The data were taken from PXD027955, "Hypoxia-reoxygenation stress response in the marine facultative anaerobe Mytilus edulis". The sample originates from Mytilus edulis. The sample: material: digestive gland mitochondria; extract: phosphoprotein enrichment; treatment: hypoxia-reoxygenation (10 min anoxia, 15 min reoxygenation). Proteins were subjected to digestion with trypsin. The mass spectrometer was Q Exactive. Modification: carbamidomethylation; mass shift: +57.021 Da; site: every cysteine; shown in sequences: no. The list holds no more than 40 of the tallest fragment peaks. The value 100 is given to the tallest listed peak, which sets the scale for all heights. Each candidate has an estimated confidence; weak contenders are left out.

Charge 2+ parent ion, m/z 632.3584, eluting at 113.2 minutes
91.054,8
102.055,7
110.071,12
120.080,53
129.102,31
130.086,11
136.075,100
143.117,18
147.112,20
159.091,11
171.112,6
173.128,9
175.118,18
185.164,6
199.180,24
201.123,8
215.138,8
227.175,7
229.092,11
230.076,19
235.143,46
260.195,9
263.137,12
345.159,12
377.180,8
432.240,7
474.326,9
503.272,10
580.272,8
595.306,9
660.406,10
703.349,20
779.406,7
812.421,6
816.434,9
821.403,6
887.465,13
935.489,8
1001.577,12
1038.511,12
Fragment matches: 147.112 y1 +K, 260.195 y2 +L, 474.326 y4 +TL, 660.406 y5 +W, 1001.577 y8 +NNI, 263.137 b2 +YV, 377.180 b3 +N, 129.102 y1-H2O, 130.086 y1-NH3, 235.143 a2, 136.075 immonium Y, 159.091 immonium W
Suggested sequence: YVNNIWTLLK, probability 0.99
Mods: none
Elemental formula: C61H94N14O15
Monoisotopic mass: 1262.7023 Da
Matched intensity: 45%
Backbone bonds with an ion: 6 of 9
Protein match: CUL3 (MEDL_20679, A0A8S3RAM4)
Organism: Mytilus edulis
Observed mass: 1262.702 Da